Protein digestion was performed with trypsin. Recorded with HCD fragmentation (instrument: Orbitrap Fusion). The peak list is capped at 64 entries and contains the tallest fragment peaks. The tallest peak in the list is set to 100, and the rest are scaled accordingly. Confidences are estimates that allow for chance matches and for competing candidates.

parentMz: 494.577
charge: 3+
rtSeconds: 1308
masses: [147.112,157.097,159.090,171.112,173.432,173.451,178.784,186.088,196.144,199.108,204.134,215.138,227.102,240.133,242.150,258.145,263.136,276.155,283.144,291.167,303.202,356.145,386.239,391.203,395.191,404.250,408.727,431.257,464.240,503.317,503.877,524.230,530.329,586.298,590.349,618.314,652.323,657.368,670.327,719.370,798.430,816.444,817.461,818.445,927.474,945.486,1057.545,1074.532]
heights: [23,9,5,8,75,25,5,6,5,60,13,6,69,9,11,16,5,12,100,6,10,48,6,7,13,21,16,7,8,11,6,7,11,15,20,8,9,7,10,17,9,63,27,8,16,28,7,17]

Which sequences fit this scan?
* FYPEEPESVKEK (confident)

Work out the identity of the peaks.
y1+: 147.112
internal PE-CO: 199.108
internal PE: 227.102
y2-H2O+: 258.145
y2+: 276.155
a2+: 283.144
internal PEE: 356.145
y3-H2O+: 386.239
y3+: 404.250
y7++: 408.727
y8-H2O++: 464.240
y4+: 503.317
y10++: 586.298
y5+: 590.349
y7-H2O+: 798.430
y7+: 816.444
y8-H2O+: 927.474
y8+: 945.486
y9+: 1074.532

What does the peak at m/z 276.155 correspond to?
m/z 276.155 = y2+; the last 2 residues (EK), charge 1+.

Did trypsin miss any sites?
1: after K10.

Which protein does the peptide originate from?
Peptidase, M16 family (CD630_26600, Q182Z3), residues 236 to 247.

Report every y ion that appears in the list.
y1, y2, y3, y4, y5, y7, y8, y9 and y10.